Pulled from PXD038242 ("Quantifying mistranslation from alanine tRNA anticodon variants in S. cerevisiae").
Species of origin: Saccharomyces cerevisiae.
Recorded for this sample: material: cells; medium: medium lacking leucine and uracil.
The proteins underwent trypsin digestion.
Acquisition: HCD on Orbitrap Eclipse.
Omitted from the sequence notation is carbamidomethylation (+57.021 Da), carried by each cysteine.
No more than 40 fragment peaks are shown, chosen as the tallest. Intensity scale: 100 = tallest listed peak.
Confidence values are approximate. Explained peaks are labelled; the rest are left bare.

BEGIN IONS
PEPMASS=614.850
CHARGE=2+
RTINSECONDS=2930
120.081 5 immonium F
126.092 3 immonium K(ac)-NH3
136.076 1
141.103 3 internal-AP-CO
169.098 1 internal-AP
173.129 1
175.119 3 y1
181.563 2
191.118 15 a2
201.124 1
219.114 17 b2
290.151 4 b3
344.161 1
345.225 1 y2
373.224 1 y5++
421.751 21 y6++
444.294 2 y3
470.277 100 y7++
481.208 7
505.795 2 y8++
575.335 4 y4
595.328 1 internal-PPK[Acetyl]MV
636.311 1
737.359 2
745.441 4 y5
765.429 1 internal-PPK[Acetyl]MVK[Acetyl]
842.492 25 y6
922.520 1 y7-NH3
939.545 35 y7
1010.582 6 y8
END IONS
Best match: AFAPPK[Acetyl]MVK[Acetyl]R (90%)
Modified residues: acetylation on K6 and acetylation on K9 | Explained intensity: 94% | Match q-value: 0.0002 | Organism: Saccharomyces cerevisiae | Precursor neutral mass: 1227.685 Da | Order taken from the database: A1-F2